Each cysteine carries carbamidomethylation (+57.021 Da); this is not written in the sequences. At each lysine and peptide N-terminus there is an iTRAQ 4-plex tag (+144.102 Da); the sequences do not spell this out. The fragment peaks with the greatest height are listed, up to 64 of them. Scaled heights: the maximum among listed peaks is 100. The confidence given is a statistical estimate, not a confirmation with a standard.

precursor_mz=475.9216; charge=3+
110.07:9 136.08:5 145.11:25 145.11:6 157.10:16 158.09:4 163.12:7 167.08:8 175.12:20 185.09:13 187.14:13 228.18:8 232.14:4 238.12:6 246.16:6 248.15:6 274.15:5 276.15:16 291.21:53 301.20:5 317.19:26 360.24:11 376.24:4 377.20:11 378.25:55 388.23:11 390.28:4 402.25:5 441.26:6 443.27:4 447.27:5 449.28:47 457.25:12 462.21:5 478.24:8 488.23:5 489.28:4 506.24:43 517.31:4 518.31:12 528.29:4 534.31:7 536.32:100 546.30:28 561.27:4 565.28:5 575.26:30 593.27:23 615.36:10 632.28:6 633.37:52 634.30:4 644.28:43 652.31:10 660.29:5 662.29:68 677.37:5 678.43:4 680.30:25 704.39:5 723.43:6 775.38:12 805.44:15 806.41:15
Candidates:
- MTESSLPSASK (confident)
PTMs: only the fixed ones
Formula: C54[13C]6H104N14[15N]2O21S
Calculated monoisotopic mass: 1424.7425 Da
Intensity explained: 69%
Cleavages seen: 10 of 10
Protein match: Myosin-11 (Myh11, O08638)
Residues: 634-644
Taxon: Mus musculus
Neutral mass: 1424.743 Da
Residues the ladder does not order: none
Marked peaks:
110.07 9 n/a
136.08 5 n/a
145.11 25 cleaved tag
145.11 6 n/a
157.10 16 internal PS-CO
158.09 4 n/a
163.12 7 n/a
167.08 8 internal PS-H2O
175.12 20 n/a
185.09 13 internal PS
187.14 13 n/a
228.18 8 n/a
232.14 4 n/a
238.12 6 n/a
246.16 6 n/a
248.15 6 a1
274.15 5 n/a
276.15 16 b1
291.21 53 y1
301.20 5 n/a
317.19 26 y5++
360.24 11 y2-H2O
376.24 4 n/a
377.20 11 b2
378.25 55 y2
388.23 11 n/a
390.28 4 n/a
402.25 5 n/a
441.26 6 n/a
443.27 4 n/a
447.27 5 n/a
449.28 47 y3
457.25 12 n/a
462.21 5 n/a
478.24 8 a3
488.23 5 b3-H2O
489.28 4 n/a
506.24 43 b3
517.31 4 n/a
518.31 12 y4-H2O
528.29 4 n/a
534.31 7 n/a
536.32 100 y4
546.30 28 n/a
561.27 4 n/a
565.28 5 a4
575.26 30 b4-H2O
593.27 23 b4
615.36 10 y5-H2O
632.28 6 n/a
633.37 52 y5
634.30 4 n/a
644.28 43 n/a
652.31 10 a5
660.29 5 n/a
662.29 68 b5-H2O
677.37 5 n/a
678.43 4 n/a
680.30 25 b5
704.39 5 n/a
723.43 6 n/a
775.38 12 b6-H2O
805.44 15 n/a
806.41 15 n/a

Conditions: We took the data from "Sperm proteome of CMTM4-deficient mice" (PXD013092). The sample derives from Mus musculus. Recorded for this sample: material: sperm; itraq mix: Cmtm4 knockout and wild type. Cleavage enzyme: trypsin. The mass spectrometer used for acquisition was Q Exactive.